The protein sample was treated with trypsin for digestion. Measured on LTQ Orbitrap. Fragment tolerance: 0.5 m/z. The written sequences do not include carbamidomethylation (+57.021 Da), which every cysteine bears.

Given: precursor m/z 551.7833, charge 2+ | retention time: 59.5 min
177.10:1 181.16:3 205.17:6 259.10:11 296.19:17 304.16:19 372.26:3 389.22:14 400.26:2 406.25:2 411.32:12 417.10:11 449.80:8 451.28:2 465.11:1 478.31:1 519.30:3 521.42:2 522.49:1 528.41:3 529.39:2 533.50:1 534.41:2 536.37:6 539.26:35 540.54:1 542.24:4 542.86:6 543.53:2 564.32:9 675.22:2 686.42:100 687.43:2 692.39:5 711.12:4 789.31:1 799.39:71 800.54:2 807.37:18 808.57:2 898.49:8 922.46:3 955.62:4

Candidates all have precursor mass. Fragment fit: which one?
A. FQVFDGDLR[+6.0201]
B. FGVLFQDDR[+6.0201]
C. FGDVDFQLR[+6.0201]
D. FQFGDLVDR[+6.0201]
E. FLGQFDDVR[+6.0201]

It is B, FGVLFQDDR[+6.0201]. A count of matched b and y ions gives 5 for A, 18 for B, 8 for C, 6 for D and 4 for E.

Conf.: near certain, 99%
Labelled peaks:
| m/z | ion |
|---|---|
| 181.16 | y1 +R[+6.0201] |
| 296.19 | y2 +D |
| 411.32 | y3 +D |
| 539.26 | y4 +Q |
| 686.42 | y5 +F |
| 799.39 | y6 +L |
| 898.49 | y7 +V |
| 449.80 | y7^2 |
| 955.62 | y8 +G |
| 205.17 | b2 +FG |
| 304.16 | b3 +V |
| 417.10 | b4 +L |
| 564.32 | b5 +F |
| 692.39 | b6 +Q |
| 807.37 | b7 +D |
| 922.46 | b8 +D |
| 675.22 | b6-NH3 |
| 177.10 | a2 |
| 389.22 | a4 |
| 536.37 | a5 |
| 542.86 | p-H2O^2 |
| 687.43 | y5 isotope |
| 800.54 | y6 isotope |
| 808.57 | b7 isotope |